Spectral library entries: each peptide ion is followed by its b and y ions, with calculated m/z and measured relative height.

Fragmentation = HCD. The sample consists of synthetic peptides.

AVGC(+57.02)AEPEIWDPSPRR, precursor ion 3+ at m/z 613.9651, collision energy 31
171.113	256	b2
175.119	116	y1
228.134	48	b3
306.682	336	y5^2
364.196	10	y6^2
388.165	16	b4
428.273	24	y3
513.778	64	y8^2
578.299	16	y9^2
588.245	9	b6
612.358	999	y5
626.825	706	y10^2
691.347	128	y11^2
726.865	319	y12^2
806.880	93	y13^2
835.391	971	y14^2
913.464	29	y7
1155.591	10	y9
1252.643	26	y10

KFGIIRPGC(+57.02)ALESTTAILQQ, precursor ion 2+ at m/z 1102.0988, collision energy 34
147.076	350	y1
275.135	285	y2
276.171	53	b2
333.192	46	b3
388.219	158	y3
446.276	62	b4
501.303	35	y4
550.805	32	b10^2
559.360	66	b5
607.347	80	b11^2
671.869	227	b12^2
715.461	195	b6
765.909	134	b14^2
816.432	296	b15^2
851.951	999	b16^2
869.536	35	b8
908.493	559	b17^2
965.035	161	b18^2
1029.064	100	b19^2
1029.566	37	b9
1100.603	56	b10
1213.687	109	b11
1342.730	136	b12

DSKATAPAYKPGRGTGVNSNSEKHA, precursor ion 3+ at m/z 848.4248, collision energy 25
227.114	592	y2
402.198	278	b4
503.246	108	b5
574.283	296	b6
755.871	127	y15^2
985.496	999	y19^2
986.995	180	b20^2
1021.014	189	y20^2
1071.538	383	y21^2
1107.057	251	y22^2
1159.080	327	b23^2

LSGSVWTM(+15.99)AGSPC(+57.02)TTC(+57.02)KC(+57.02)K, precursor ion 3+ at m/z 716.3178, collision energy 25
147.113	90	y1
201.123	164	b2
345.177	87	b4
444.245	74	b5
527.728	132	y8^2
571.244	75	y9^2
635.273	198	y11^2
696.317	80	y5
708.791	239	y12^2
759.314	536	y13^2
852.354	999	y14^2
901.888	311	y15^2
945.404	111	y16^2
973.915	839	y17^2
1017.431	718	y18^2
1054.448	206	y8
1198.501	74	y10